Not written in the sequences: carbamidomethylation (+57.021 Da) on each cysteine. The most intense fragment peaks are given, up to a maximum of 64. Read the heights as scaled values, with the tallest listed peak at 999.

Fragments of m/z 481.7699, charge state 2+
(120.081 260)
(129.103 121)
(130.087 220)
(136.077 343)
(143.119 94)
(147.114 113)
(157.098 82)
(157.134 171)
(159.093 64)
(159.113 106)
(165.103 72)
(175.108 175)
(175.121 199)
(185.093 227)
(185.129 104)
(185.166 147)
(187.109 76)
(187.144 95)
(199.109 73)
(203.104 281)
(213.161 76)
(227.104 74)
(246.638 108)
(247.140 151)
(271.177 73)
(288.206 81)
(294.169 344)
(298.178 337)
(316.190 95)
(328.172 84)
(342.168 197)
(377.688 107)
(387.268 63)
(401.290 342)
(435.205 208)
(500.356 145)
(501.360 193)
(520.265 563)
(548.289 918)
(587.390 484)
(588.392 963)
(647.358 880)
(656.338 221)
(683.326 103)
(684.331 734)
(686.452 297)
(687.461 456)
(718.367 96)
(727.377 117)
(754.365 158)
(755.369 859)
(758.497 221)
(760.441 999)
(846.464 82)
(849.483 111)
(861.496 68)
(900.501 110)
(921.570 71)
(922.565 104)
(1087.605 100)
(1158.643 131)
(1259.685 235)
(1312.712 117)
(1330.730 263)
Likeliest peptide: TTLVIMER
Certainty: 99%
Chemical formula: C41H75N11O13S | Precursor error: -1.5 ppm | Explained intensity: 29% | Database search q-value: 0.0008 | From protein: Importin subunit beta-1 (KPNB1, Q14974) | Protein's organism: Homo sapiens | Precursor neutral mass: 961.525 Da
Annotation:
(120.081 260) = ?
(129.103 121) = ?
(130.087 220) = ?
(136.077 343) = ?
(143.119 94) = ?
(147.114 113) = ?
(157.098 82) = ?
(157.134 171) = ?
(159.093 64) = ?
(159.113 106) = ?
(165.103 72) = ?
(175.108 175) = a2+
(175.121 199) = y1+
(185.093 227) = b2-H2O+
(185.129 104) = ?
(185.166 147) = ?
(187.109 76) = ?
(187.144 95) = ?
(199.109 73) = ?
(203.104 281) = b2+
(213.161 76) = ?
(227.104 74) = ?
(246.638 108) = ?
(247.140 151) = ?
(271.177 73) = ?
(288.206 81) = ?
(294.169 344) = ?
(298.178 337) = b3-H2O+
(316.190 95) = b3+
(328.172 84) = ?
(342.168 197) = ?
(377.688 107) = ?
(387.268 63) = ?
(401.290 342) = ?
(435.205 208) = y3+
(500.356 145) = ?
(501.360 193) = ?
(520.265 563) = ?
(548.289 918) = y4+
(587.390 484) = ?
(588.392 963) = ?
(647.358 880) = y5+
(656.338 221) = ?
(683.326 103) = ?
(684.331 734) = ?
(686.452 297) = ?
(687.461 456) = ?
(718.367 96) = ?
(727.377 117) = ?
(754.365 158) = ?
(755.369 859) = ?
(758.497 221) = ?
(760.441 999) = y6+
(846.464 82) = ?
(849.483 111) = ?
(861.496 68) = y7+
(900.501 110) = ?
(921.570 71) = ?
(922.565 104) = ?
(1087.605 100) = ?
(1158.643 131) = ?
(1259.685 235) = ?
(1312.712 117) = ?
(1330.730 263) = ?

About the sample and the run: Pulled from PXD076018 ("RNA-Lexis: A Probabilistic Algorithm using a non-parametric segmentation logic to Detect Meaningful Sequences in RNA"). Source species: Homo sapiens. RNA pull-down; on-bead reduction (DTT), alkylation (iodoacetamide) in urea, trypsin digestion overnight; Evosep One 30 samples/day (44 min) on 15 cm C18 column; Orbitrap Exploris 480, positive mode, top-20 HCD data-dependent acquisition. Peptides were generated by digestion with trypsin. The spectra were recorded on Orbitrap Exploris 480. Where isotope peaks gave a fragment's charge, it was converted to its singly charged m/z.